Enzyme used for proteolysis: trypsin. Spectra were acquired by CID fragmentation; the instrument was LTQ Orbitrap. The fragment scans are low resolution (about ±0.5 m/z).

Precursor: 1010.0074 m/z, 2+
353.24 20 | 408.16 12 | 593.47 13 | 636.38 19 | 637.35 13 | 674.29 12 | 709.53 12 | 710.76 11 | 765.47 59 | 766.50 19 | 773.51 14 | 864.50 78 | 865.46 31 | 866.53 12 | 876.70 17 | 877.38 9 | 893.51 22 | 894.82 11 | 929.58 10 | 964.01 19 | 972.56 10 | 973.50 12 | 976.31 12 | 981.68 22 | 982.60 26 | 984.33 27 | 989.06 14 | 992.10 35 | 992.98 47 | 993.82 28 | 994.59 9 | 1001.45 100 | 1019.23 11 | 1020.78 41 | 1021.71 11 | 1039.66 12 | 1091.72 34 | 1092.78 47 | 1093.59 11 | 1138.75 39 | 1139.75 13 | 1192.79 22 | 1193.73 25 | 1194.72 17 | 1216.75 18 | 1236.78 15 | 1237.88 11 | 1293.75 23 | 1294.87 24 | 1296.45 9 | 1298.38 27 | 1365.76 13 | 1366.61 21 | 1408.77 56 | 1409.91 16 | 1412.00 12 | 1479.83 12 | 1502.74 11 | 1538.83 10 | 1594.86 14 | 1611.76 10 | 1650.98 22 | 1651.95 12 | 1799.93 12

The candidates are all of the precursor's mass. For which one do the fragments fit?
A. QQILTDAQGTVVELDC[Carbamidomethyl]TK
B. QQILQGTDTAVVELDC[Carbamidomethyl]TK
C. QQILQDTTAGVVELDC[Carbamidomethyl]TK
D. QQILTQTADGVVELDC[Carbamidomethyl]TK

C - QQILQDTTAGVVELDC[Carbamidomethyl]TK.

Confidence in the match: 0.99
Marked peaks:
353.24: b3-NH3+
408.16: y3+
593.47: b5-H2O+
636.38: y5+
709.53: b6-NH3+
765.47: y6+
766.50: y6+ iso1
864.50: y7+
865.46: y7+ iso1
981.68: b9-H2O+
982.60: b9-NH3+
1001.45: precursor-H2O++
1020.78: y9+
1021.71: y9+ iso1
1039.66: b10-NH3+
1091.72: y10+
1138.75: b11-NH3+
1139.75: b11-NH3+ iso1
1192.79: y11+
1236.78: b12-H2O+
1237.88: b12-H2O+ iso1
1293.75: y12+
1365.76: b13-H2O+
1408.77: y13+
1409.91: y13+ iso1
1479.83: b14-NH3+
1594.86: b15-NH3+